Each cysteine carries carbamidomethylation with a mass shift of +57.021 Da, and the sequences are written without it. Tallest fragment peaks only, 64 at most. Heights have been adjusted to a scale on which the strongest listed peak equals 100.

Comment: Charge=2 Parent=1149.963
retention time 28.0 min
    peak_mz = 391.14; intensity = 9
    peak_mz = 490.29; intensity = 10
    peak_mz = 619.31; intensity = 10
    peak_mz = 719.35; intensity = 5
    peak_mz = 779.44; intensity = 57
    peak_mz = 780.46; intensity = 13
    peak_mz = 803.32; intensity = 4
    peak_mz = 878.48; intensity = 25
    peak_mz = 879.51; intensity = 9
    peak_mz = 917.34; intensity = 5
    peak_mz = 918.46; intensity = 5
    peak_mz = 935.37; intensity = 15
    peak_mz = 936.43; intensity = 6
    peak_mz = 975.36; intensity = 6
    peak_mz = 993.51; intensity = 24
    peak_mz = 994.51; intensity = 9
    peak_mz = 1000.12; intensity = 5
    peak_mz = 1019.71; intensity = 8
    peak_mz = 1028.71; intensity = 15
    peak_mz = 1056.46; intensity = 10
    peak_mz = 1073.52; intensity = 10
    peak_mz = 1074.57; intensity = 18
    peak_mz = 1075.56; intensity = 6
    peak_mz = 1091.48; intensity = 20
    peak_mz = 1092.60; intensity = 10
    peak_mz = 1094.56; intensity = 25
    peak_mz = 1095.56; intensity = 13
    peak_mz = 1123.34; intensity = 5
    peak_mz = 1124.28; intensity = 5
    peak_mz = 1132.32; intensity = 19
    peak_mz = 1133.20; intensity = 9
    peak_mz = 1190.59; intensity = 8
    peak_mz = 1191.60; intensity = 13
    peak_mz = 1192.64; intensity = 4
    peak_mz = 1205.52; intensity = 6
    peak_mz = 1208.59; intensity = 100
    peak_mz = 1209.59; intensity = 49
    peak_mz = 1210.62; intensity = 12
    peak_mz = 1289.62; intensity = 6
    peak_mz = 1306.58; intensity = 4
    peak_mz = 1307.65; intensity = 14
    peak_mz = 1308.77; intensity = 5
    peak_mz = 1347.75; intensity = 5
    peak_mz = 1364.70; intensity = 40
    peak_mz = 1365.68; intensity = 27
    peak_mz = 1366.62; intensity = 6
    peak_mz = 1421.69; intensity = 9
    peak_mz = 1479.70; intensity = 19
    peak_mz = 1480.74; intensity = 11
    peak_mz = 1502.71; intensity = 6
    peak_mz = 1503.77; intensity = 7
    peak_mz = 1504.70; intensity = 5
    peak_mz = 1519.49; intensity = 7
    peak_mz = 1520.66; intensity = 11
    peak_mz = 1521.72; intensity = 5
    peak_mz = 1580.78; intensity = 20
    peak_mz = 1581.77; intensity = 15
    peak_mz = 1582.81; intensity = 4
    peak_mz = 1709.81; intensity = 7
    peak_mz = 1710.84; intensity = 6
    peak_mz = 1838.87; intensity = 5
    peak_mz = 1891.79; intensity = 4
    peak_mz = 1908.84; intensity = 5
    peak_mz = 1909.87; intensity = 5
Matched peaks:
m/z 391.14: y3 +ESR
m/z 490.29: y4 +V
m/z 619.31: y5 +E
m/z 779.44: y6 +C
m/z 878.48: y7 +V
m/z 993.51: y8 +D
m/z 1094.56: y9 +T
m/z 1208.59: y10 +N
m/z 1307.65: y11 +V
m/z 1364.70: y12 +G
m/z 1479.70: y13 +D
m/z 1580.78: y14 +T
m/z 1709.81: y15 +E
m/z 1838.87: y16 +E
m/z 1000.12: y17^2 +C
m/z 1028.71: y18^2 +G
m/z 719.35: b6
m/z 935.37: b8 +TD
m/z 1091.48: b10 +GV
m/z 1205.52: b11 +N
m/z 1306.58: b12 +T
m/z 1421.69: b13 +D
m/z 1520.66: b14 +V
m/z 1908.84: b17 +CEV
m/z 1190.59: y10-H2O
m/z 1191.60: y10-NH3
m/z 1347.75: y12-NH3
m/z 1019.71: y18-H2O^2
m/z 803.32: b7-NH3
m/z 917.34: b8-H2O
m/z 975.36: b9-NH3
m/z 1073.52: b10-H2O
m/z 1502.71: b14-H2O
m/z 1503.77: b14-NH3
m/z 1891.79: b17-NH3
m/z 780.46: y6 iso1
m/z 879.51: y7 iso1
m/z 936.43: b8 iso1
m/z 994.51: y8 iso1
m/z 1092.60: b10 iso1
m/z 1095.56: y9 iso1
m/z 1192.64: y10-NH3 iso1
m/z 1209.59: y10 iso1
m/z 1308.77: y11 iso1
m/z 1365.68: y12 iso1
m/z 1480.74: y13 iso1
m/z 1504.70: b14-NH3 iso1
m/z 1521.72: b14 iso1
m/z 1581.77: y14 iso1
m/z 1710.84: y15 iso1
m/z 1909.87: b17 iso1
Ranked matches:
#1 NEGCEETDGVNTDVCEVESR, very strong
Molecular formula: C87H139N27O42S2 | Bond coverage: 16 of 19 | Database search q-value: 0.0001 | Protein match: Uncharacterized protein (Tb07.8P12.850, Q57TZ8) | Protein positions: 706-725 | Order not shown by the fragments: N1-E2, E18-R20

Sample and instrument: Sample organism: Trypanosoma brucei brucei TREU927. The proteins had been digested by trypsin. For these measurements the instrument was LTQ Orbitrap Elite. Low-resolution MS/MS; allow 0.5 m/z on fragment masses.